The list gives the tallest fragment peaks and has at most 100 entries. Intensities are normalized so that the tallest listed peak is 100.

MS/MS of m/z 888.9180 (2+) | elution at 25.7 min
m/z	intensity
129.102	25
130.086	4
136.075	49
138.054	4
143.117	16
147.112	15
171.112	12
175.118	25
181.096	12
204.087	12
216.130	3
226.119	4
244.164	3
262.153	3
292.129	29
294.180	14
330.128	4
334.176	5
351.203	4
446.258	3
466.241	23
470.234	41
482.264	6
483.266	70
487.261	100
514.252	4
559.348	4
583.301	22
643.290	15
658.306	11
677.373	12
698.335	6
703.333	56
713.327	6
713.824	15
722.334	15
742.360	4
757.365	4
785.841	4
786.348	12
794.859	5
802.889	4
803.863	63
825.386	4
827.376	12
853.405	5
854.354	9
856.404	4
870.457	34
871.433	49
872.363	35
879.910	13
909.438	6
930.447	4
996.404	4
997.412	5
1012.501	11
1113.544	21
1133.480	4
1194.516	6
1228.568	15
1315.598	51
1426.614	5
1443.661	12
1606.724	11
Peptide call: AVYQSDTGKEDTSTFK [99%]
Modifications: none; Molecular formula: C76H117N19O30; Monoisotopic mass: 1775.8214 Da; Explained intensity: 42%; Cleavages seen: 13 of 15; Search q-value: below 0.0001; Neutral mass: 1775.821 Da
Peak labels: 147.112: y1 | 294.180: y2 | 482.264: y4 | 583.301: y5 | 698.335: y6 | 827.376: y7 | 1012.501: y9 | 1113.544: y10 | 1228.568: y11 | 1315.598: y12 | 658.306: y12(2+) | 1443.661: y13 | 722.334: y13(2+) | 1606.724: y14 | 803.863: y14(2+) | 853.405: y15(2+) | 171.112: b2 | 334.176: b3 | 1194.516: b11 | 129.102: y1-H2O | 130.086: y1-NH3 | 713.327: y13-H2O(2+) | 713.824: y13-NH3(2+) | 794.859: y14-H2O(2+) | 143.117: a2 | 879.910: precursor-H2O(2+) | 136.075: immonium Y

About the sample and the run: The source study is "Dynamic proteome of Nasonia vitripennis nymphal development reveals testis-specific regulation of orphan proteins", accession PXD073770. organism=Nasonia vitripennis. Protease: trypsin. Measured on Q Exactive HF.